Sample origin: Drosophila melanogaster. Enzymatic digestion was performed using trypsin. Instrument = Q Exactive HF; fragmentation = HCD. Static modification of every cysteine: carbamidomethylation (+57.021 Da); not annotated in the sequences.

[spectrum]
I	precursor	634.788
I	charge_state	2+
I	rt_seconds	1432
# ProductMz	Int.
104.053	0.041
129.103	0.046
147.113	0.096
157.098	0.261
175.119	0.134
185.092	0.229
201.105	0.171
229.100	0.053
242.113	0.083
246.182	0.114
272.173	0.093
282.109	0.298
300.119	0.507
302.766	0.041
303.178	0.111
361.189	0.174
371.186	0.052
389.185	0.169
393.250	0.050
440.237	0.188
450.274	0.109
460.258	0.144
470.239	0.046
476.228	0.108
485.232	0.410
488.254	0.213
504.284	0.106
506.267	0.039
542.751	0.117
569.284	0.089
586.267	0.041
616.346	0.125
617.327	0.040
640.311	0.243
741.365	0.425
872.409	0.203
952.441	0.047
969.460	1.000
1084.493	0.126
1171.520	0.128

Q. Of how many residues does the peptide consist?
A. It has 11 residues.

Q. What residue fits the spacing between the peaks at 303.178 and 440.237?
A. The distance between the peaks is 137.059, which fits the residue mass of histidine (H), 137.059.

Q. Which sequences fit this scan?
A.
* PSDPMTAEHQR (0.99)

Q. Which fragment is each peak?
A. 104.053 is M immonium | 157.098 is a2 | 175.119 is y1 | 185.092 is b2 | 201.105 is int PM-CO | 229.100 is int PM | 282.109 is b3-H2O | 300.119 is b3 | 303.178 is y2 | 371.186 is y6²⁺ | 440.237 is y3 | 476.228 is y8-H2O²⁺ | 485.232 is y8²⁺ | 542.751 is y9²⁺ | 569.284 is y4 | 586.267 is y10²⁺ | 640.311 is y5 | 741.365 is y6 | 872.409 is y7 | 952.441 is y8-NH3 | 969.460 is y8 | 1084.493 is y9 | 1171.520 is y10

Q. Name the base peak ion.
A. m/z 969.460, ion y8, the last 8 residues (PMTAEHQR), charge 1+.

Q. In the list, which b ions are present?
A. b2 and b3.

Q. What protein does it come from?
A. Bent, isoform F (bt, D1YSG0), residues 6446 to 6456.

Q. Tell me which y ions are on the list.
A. y1, y2, y3, y4, y5, y6, y7, y8, y9 and y10.